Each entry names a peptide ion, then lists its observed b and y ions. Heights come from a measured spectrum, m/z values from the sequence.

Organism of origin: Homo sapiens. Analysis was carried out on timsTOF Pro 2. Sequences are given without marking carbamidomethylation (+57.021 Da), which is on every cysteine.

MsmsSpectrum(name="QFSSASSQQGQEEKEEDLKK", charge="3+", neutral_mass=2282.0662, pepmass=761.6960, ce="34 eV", peaks={276.134: (417, "b2"), 509.774: (686, "y8^2+"), 632.361: (434, "y5"), 695.299: (463, "b7"), 761.404: (107, "y6"), 794.894: (587, "y13^2+"), 838.410: (41, "y14^2+"), 881.926: (438, "y15^2+"), 917.445: (463, "y16^2+"), 1004.477: (1000, "y18^2+"), 1004.940: (587, "b18^2+"), 1018.542: (190, "y8"), 1078.011: (397, "y19^2+")})

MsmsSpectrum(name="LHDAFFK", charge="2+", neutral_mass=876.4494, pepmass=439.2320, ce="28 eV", peaks={251.150: (748, "b2"), 294.181: (800, "y2"), 437.214: (542, "b4"), 512.287: (389, "y4"), 584.283: (563, "b5"), 627.314: (1000, "y5"), 731.351: (663, "b6"), 764.373: (947, "y6")})

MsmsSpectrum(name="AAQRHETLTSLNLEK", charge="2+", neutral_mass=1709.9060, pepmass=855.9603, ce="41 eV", peaks={389.239: (846, "y3"), 693.343: (610, "b6"), 703.398: (797, "y6"), 907.474: (585, "b8"), 1147.620: (1000, "y10"), 1322.681: (902, "b12")})

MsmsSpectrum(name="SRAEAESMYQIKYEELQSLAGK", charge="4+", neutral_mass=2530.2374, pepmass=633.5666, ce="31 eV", peaks={275.171: (380, "y3"), 388.255: (659, "y4"), 444.220: (286, "b4"), 475.287: (411, "y5"), 513.221: (387, "b9^2+"), 515.257: (209, "b5"), 603.346: (794, "y6"), 633.340: (31, "y11^2+"), 644.300: (303, "b6"), 716.430: (209, "y7"), 731.332: (631, "b7"), 753.912: (1000, "y13^2+"), 779.372: (31, "b13^2+"), 845.473: (237, "y8"), 862.372: (404, "b8"), 900.964: (307, "y15^2+"), 908.415: (373, "b15^2+"), 944.480: (599, "y16^2+"), 964.957: (348, "b16^2+"), 974.515: (258, "y9"), 1025.436: (418, "b9"), 1137.579: (209, "y10"), 1153.494: (352, "b10"), 1265.674: (230, "y11"), 1266.578: (219, "b11")})

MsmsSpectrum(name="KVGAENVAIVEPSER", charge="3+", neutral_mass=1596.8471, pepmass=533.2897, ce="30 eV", peaks={349.695: (777, "b7^2+"), 356.229: (587, "b4"), 391.194: (975, "y3"), 488.246: (975, "y4"), 599.315: (1000, "b6"), 617.289: (818, "y5"), 698.383: (455, "b7"), 716.357: (653, "y6"), 769.420: (703, "b8"), 829.441: (521, "y7"), 882.504: (703, "b9")})

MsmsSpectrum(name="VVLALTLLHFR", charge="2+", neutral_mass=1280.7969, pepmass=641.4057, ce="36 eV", peaks={312.228: (561, "b3"), 383.265: (63, "b4"), 459.246: (566, "y3"), 496.349: (757, "b5"), 572.330: (725, "y4"), 597.397: (365, "b6"), 685.414: (1000, "y5"), 786.462: (635, "y6"), 899.546: (916, "y7"), 970.583: (905, "y8"), 1083.667: (286, "y9"), 1182.736: (508, "y10")})

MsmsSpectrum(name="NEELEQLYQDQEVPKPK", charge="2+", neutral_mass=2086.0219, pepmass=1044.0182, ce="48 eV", peaks={244.166: (556, "y2"), 373.135: (903, "b3"), 469.313: (773, "y4"), 486.219: (1000, "b4"), 568.382: (744, "y5"), 615.262: (570, "b5"), 697.424: (483, "y6"), 743.321: (676, "b6"), 856.405: (633, "b7"), 940.510: (720, "y8"), 1068.568: (420, "y9"), 1231.632: (536, "y10"), 1344.716: (440, "y11"), 1472.774: (367, "y12"), 1519.655: (498, "b12"), 1601.817: (681, "y13")})

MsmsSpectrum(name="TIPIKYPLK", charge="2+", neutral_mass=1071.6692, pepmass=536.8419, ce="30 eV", peaks={357.250: (307, "y3"), 520.313: (359, "y4"), 648.408: (331, "y5"), 761.492: (554, "y6"), 858.545: (1000, "y7"), 926.571: (299, "b8")})

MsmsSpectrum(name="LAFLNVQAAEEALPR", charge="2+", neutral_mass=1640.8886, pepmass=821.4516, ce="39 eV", peaks={272.172: (647, "y2"), 332.197: (787, "b3"), 385.256: (262, "y3"), 445.281: (593, "b4"), 559.324: (285, "b5"), 585.336: (380, "y5"), 658.392: (701, "b6"), 714.378: (398, "y6"), 785.415: (1000, "y7"), 786.451: (45, "b7"), 856.452: (362, "y8"), 857.488: (217, "b8"), 928.525: (330, "b9"), 984.511: (860, "y9"), 1057.568: (226, "b10"), 1083.579: (443, "y10"), 1197.622: (41, "y11"), 1257.647: (253, "b12"), 1310.706: (267, "y12"), 1370.731: (371, "b13"), 1457.775: (321, "y13")})

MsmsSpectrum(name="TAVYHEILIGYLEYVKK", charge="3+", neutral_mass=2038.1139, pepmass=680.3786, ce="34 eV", peaks={407.708: (1000, "b7^2+"), 435.224: (519, "b4"), 500.279: (931, "y8^2+"), 537.340: (750, "y4"), 701.325: (594, "b6"), 734.427: (656, "y12^2+"), 779.466: (769, "y6"), 814.409: (538, "b7"), 884.488: (525, "y14^2+"), 927.493: (594, "b8"), 999.551: (494, "y8")})

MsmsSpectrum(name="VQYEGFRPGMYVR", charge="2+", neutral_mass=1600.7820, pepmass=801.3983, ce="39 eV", peaks={228.134: (753, "b2"), 391.198: (608, "b3"), 520.240: (1000, "b4"), 724.330: (956, "b6"), 1082.556: (595, "y9"), 1211.599: (423, "y10"), 1374.662: (669, "y11"), 1427.678: (216, "b12")})